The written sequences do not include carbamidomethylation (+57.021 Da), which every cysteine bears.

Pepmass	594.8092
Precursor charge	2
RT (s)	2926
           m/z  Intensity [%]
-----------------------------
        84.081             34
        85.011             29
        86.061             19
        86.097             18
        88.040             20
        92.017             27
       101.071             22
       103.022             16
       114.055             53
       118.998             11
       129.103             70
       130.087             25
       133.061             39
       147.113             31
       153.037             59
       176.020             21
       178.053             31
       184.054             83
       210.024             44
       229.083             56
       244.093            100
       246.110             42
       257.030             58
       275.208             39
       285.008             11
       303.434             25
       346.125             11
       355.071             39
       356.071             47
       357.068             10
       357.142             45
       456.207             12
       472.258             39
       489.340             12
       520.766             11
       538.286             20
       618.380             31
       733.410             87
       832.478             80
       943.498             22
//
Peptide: [Acetyl]-ADQVDETLKK
Chance of being right: 99%
Modifications: acetylation on the N-terminus | Elemental formula: C50H85N13O20 | Bonds covered: 8 of 9 | Measured neutral mass: 1187.604 Da | Order not shown by the fragments: T7-L8
Assigned peaks: 84.08 = imm(K-NH3), 86.06 = a1, 86.10 = imm(L/I), 88.04 = imm(D), 101.07 = imm(Q), 114.06 = b1, 129.10 = y1-H2O, 130.09 = y1-NH3, 147.11 = y1, 229.08 = b2, 244.09 = int(DQ), 275.21 = y2, 346.13 = int(DET), 357.14 = b3, 456.21 = b4, 472.26 = y8-NH3^2, 489.34 = y4, 538.29 = y9^2, 618.38 = y5, 733.41 = y6, 832.48 = y7

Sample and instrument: Species sampled: Drosophila virilis. Experimental condition: treatment: FLAG-only control pull-down; extract: anti-FLAG affinity purification, on-bead tryptic digest. Enzyme: trypsin. Instrument: Q Exactive HF; fragmentation: HCD.